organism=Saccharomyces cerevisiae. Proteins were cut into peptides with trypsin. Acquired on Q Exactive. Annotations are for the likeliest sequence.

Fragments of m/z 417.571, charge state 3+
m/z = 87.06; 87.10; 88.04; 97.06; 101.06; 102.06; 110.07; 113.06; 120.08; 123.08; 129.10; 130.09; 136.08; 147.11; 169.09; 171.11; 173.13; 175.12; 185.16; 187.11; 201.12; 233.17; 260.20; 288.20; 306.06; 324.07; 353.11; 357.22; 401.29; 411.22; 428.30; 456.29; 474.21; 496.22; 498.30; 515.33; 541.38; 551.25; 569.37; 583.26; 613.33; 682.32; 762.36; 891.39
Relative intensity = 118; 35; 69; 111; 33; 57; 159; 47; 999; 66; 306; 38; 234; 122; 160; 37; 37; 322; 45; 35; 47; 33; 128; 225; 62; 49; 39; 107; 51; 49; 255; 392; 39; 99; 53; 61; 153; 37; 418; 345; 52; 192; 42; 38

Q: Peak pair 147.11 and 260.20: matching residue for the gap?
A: For a gap of 113.09, the match is leucine or isoleucine (L/I), with residue mass 113.08.

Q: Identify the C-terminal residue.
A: Lysine, written K.

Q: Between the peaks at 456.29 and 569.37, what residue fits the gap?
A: Observed 113.08, residue mass 113.08, matched to leucine or isoleucine (L/I).

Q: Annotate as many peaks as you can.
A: 147.11 is y1, 260.20 is y2, 496.22 is y4, 583.26 is y5, 682.32 is y6, 357.22 is b3, 456.29 is b4, 569.37 is b5, 129.10 is y1-H2O, 130.09 is y1-NH3, 428.30 is a4, 541.38 is a5, 306.06 is internal-SSC[Methylthio]-H2O, 324.07 is internal-SSC[Methylthio]

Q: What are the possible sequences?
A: RLSVLVSSC[Methylthio]LK
Confidence: firm, 99%

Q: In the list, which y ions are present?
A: y1, y2, y4, y5 and y6.

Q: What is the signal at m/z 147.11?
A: The identity of the m/z 147.11 peak is y1: the last residue (K), charge 1+.

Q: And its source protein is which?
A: Midasin (MDN1, Q12019), residues 1349 to 1359.

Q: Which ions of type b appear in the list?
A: b3, b4 and b5.